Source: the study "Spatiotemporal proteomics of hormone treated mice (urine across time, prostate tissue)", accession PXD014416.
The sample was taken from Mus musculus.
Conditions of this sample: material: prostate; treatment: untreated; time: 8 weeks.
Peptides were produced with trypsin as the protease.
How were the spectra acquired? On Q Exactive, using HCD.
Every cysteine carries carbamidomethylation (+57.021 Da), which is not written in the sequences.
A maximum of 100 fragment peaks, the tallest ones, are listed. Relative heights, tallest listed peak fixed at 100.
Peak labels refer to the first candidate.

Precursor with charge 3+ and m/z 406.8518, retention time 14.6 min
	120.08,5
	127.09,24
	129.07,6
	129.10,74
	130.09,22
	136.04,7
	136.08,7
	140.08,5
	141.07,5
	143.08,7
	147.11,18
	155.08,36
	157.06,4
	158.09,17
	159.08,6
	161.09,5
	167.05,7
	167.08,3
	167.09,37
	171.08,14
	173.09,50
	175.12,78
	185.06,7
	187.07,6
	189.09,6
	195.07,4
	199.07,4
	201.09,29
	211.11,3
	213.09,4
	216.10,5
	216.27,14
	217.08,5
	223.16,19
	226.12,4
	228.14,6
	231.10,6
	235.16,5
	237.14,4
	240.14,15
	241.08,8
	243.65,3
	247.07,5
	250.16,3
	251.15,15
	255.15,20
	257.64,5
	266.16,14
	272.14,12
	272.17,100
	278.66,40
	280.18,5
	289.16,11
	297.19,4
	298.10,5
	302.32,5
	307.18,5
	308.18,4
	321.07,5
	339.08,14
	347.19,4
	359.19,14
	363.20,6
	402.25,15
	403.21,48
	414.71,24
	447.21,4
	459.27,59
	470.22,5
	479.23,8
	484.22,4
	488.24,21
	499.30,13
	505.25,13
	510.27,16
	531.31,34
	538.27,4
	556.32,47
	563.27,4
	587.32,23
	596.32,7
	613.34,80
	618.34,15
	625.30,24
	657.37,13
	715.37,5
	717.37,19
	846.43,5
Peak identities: 175.12 -> y_1 | 272.17 -> y_2 | 403.21 -> y_3 | 531.31 -> y_4 | 266.16 -> y_4²⁺ | 717.37 -> y_6 | 359.19 -> y_6²⁺ | 846.43 -> y_7 | 488.24 -> y_8²⁺ | 158.09 -> y_1-NH3 | 255.15 -> y_2-NH3 | 257.64 -> y_4-NH3²⁺ | 414.71 -> y_7-H2O²⁺ | 479.23 -> y_8-H2O²⁺ | 216.10 -> a_2
Call: NEEEGEKMPR
Chance of being right: 0.99
Molecular formula: C48H79N15O20S; Calculated monoisotopic mass: 1217.5347 Da; Precursor mass error: -0.9 ppm; Cleavages seen: 7 of 9; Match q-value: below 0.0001
Probable second peptide in the scan: AEGPGLNR [z=2] - 201.09 -> b_2 | 289.16 -> y_2 | 402.25 -> y_3 | 459.27 -> y_4 | 556.32 -> y_5 | 613.34 -> y_6